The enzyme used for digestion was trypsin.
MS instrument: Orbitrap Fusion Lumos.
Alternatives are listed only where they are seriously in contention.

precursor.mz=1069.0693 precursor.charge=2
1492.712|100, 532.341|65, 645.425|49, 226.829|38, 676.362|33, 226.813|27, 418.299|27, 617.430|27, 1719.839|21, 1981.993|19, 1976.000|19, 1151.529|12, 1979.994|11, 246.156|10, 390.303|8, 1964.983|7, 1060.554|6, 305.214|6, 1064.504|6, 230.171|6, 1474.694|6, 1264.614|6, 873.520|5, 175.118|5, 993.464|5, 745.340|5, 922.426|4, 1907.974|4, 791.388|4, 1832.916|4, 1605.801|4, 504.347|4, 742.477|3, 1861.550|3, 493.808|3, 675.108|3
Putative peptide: [TMTpro]-LNIPMLSAAMDTVTEAR, 99%
Chemical formula: C85[13C]7H158N22[15N]2O29S2 | Precursor error: -0.1 ppm | Bond coverage: 13 of 16
Peaks accounted for:
  1492.712 y14
  532.341 b2
  645.425 b3
  676.362 y6
  418.299 b1
  617.430 a3
  1719.839 y16
  1151.529 y11
  246.156 y2
  390.303 a1
  1060.554 p-NH3^2
  305.214 cleaved tag
  1064.504 y10
  1474.694 y14-H2O
  1264.614 y12
  873.520 b5
  175.118 y1
  993.464 y9
  922.426 y8
  791.388 y7
  1605.801 y15
  504.347 a2
  742.477 b4